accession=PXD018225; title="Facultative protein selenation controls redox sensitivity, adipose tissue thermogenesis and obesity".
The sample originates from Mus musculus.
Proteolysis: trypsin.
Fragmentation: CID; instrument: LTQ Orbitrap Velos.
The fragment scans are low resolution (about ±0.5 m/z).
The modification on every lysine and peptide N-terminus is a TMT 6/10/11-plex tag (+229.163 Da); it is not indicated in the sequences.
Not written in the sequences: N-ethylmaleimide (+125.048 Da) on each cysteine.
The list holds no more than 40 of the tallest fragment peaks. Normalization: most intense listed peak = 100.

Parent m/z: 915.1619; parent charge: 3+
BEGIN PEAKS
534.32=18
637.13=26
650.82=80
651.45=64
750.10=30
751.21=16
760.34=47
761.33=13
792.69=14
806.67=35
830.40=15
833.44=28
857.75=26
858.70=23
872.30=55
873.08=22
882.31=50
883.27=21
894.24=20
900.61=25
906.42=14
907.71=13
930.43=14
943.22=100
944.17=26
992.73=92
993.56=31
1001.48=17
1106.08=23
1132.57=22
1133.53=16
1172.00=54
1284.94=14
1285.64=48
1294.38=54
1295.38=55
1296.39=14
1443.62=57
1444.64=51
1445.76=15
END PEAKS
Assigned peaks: {"y4": 534.32, "y6 +PE": 760.34, "y8 +AV": 930.43, "y9 +A": 1001.48, "y10 +M": 1132.57, "y13 +PTL": 1443.62, "y18++": 1172.00, "b5": 830.40, "b7++ +LK": 650.82, "b9++ +PT": 750.10, "b10++ +L": 806.67, "b11++ +M": 872.30, "b12++ +A": 907.71, "b13++ +A": 943.22, "b14++ +V": 992.73, "b16++ +PE": 1106.08, "b19++ +IMD": 1285.64, "y6 13C": 761.33, "y10 13C": 1133.53, "y13 13C": 1444.64}
Proposed peptide: GDCTVLKPTLMAAVPEIMDR (confident, 99%)
Mods: only the fixed ones
Formula: C114[13C]8H205N27[15N]2O35S3
Calculated mass: 2742.4524 Da
Precursor error: +4.2 ppm
Intensity explained: 59%
Taxon: Mus musculus
Measured neutral mass: 2742.464 Da
Order not fixed by the main ion series: G1-D2, C3-V5, L6-K7, P8-T9, P15-E16, I17-D19